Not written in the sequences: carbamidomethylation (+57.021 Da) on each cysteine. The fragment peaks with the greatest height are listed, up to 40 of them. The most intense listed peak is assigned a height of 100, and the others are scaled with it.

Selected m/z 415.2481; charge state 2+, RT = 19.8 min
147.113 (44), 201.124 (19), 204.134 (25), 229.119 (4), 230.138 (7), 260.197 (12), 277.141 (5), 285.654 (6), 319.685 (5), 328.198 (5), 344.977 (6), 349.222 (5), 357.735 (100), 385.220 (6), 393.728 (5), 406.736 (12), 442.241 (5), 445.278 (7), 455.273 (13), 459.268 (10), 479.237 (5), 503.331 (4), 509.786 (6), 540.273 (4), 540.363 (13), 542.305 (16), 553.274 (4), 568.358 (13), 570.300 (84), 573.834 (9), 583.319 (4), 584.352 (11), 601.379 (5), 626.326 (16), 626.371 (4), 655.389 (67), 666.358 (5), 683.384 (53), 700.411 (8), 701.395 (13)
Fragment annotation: 357.735 (y6(2+)); 570.300 (b5); 655.389 (a6); 683.384 (b6); 147.113 (y1); 201.124 (a2); 542.305 (a5); 455.273 (int(LRGQ)); 406.736 (prec-NH3(2+)); 260.197 (y2); 584.352 (y5-NH3); 445.278 (y4); 285.654 (b5(2+)); 385.220 (b3); 442.241 (b4); 349.222 (y6-NH3(2+)); 601.379 (y5); 277.141 (b5-NH3(2+)); 666.358 (b6-NH3); 229.119 (b2); 553.274 (b5-NH3)
Likeliest peptide: DLRGQLK, near certain, 98%
Modifications: none; Monoisotopic mass: 828.4818 Da; Intensity explained: 75%; Order not shown by the fragments: none

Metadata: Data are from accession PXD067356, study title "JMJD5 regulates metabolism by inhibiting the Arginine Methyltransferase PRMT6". Organisms in this study: Homo sapiens and Mus musculus. The sample: genotype: JMJD5 wild type. Digestion protease: trypsin. Instrument = Orbitrap Fusion Lumos; fragmentation = HCD.